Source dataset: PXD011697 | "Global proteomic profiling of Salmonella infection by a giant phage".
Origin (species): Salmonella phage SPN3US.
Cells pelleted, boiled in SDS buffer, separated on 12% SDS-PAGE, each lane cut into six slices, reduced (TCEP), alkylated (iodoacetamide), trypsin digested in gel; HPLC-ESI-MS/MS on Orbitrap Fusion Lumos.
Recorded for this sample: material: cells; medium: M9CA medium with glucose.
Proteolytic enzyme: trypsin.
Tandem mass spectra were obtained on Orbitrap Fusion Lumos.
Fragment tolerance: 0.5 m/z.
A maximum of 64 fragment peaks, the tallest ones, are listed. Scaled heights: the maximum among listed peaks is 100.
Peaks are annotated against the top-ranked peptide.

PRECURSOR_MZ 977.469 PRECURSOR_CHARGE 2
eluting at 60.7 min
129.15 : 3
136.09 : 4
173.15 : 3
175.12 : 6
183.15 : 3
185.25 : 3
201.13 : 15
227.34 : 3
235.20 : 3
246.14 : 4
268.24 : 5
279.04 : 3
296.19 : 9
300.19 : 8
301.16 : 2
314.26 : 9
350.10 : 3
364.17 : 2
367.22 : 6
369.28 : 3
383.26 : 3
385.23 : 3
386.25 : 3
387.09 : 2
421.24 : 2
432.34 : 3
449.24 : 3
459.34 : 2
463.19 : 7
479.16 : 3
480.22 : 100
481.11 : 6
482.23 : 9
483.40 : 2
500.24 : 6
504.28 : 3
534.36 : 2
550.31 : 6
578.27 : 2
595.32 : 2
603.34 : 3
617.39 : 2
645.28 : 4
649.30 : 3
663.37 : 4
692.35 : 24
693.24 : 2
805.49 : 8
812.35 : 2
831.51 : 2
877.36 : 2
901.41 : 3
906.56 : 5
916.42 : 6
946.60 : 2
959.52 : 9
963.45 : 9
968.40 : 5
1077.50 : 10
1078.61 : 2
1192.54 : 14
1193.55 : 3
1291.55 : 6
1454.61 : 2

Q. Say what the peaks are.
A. imm(Y) 136.09; a2+ 173.15; y1+ 175.12; b2-H2O+ 183.15; b2+ 201.13; y2+ 246.14; b3-H2O+ 296.19; b3+ 314.26; b4-H2O+ 367.22; y3+ 383.26; b4+ 385.23; y4-NH3+ 463.19; y4+ 480.22; y4+ iso1 481.11; b5-H2O+ 482.23; b5-H2O+ iso1 483.40; b5+ 500.24; y5-NH3+ 578.27; y5+ 595.32; b6-H2O+ 645.28; b6+ 663.37; y6+ 692.35; y6+ iso1 693.24; y7+ 805.49; b8+ 877.36; y8+ 906.56; y9+ 963.45; y10+ 1077.50; y10+ iso1 1078.61; y11+ 1192.54; y11+ iso1 1193.55; y12+ 1291.55; y13+ 1454.61

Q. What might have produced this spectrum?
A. EAIADYVDNGTLPDPHAR (near certain, 99%)

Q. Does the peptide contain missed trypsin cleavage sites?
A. Missed cleavages: none.

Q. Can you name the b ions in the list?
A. b2, b3, b4, b5, b6 and b8.

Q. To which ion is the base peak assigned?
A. The peak at m/z 480.22 is assigned to y4+, which represents the last 4 residues (PHAR), charge 1+.